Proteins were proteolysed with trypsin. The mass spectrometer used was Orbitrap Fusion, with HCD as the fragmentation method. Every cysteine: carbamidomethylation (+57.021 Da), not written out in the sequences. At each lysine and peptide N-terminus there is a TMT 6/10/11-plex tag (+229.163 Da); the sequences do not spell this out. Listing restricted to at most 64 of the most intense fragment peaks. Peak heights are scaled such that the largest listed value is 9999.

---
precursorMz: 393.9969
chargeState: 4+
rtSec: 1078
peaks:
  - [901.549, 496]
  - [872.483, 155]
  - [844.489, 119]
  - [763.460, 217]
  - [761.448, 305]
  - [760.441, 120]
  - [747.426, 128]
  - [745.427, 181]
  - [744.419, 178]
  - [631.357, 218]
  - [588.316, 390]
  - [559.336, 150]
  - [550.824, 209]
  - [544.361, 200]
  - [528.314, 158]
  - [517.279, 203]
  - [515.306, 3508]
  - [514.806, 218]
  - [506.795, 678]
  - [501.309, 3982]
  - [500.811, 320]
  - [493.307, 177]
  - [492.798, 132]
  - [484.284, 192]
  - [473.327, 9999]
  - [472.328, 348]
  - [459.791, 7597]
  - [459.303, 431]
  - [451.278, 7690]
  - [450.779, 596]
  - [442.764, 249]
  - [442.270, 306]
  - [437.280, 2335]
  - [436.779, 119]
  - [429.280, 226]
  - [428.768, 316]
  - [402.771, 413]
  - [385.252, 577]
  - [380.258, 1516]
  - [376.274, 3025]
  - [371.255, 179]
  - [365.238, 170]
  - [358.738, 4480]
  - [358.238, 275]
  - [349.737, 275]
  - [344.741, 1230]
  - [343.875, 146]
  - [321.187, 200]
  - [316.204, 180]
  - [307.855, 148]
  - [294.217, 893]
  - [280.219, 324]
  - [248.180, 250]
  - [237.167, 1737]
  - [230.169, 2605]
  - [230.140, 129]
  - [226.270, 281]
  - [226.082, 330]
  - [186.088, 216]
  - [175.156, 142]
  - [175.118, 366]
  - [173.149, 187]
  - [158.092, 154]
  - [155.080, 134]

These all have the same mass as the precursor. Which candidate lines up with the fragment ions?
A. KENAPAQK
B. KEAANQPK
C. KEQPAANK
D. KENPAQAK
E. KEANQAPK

Candidate E. How many b and y ions does each candidate match? 5 for A, 6 for B, 3 for C, 3 for D and 10 for E.

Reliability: very high
Peak assignments:
| m/z | ion |
|---|---|
| 158.092 | internal AN-CO |
| 186.088 | internal AN |
| 230.169 | whole tag |
| 237.167 | y2(2+) |
| 294.217 | b1(2+) |
| 358.738 | b2(2+) |
| 376.274 | y1 |
| 385.252 | b3-H2O(2+) |
| 442.270 | b4-H2O(2+) |
| 442.764 | b4-NH3(2+) |
| 451.278 | b4(2+) |
| 473.327 | y2 |
| 506.795 | b5-NH3(2+) |
| 515.306 | b5(2+) |
| 544.361 | y3 |
| 550.824 | b6(2+) |
| 901.549 | b4 |